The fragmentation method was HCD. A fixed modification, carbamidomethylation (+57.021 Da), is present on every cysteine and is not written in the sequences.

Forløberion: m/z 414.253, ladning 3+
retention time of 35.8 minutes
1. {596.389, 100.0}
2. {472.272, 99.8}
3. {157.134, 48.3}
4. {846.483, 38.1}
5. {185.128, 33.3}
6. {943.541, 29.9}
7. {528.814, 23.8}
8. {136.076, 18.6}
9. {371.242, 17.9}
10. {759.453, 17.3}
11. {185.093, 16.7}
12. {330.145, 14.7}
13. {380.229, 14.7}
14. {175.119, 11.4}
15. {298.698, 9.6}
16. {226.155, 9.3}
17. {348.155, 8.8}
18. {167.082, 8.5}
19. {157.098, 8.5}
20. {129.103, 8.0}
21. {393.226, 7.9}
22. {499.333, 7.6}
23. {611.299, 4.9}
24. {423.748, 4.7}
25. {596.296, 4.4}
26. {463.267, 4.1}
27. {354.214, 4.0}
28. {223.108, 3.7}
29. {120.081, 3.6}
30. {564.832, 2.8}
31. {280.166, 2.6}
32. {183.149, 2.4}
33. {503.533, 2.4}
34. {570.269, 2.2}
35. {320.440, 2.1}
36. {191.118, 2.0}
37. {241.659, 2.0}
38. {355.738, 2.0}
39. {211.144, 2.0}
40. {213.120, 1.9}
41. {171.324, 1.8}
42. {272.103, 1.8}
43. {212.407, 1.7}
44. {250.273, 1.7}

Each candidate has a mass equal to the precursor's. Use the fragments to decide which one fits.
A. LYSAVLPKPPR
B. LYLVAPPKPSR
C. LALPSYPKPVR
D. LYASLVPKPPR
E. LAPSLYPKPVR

Option C: LALPSYPKPVR.

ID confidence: firm
Peaks accounted for:
175.119: y1
371.242: y3
499.333: y4
596.389: y5
298.698: y5++
759.453: y6
380.229: y6++
846.483: y7
423.748: y7++
943.541: y8
472.272: y8++
528.814: y9++
185.128: b2
354.214: y3-NH3
241.659: y4-NH3++
463.267: y8-H2O++
157.134: a2
157.098: int PS-CO
167.082: int PS-H2O
183.149: int LP-CO
185.093: int PS
211.144: int LP
226.155: int PK
330.145: int PSY-H2O
348.155: int PSY
136.076: imm. Y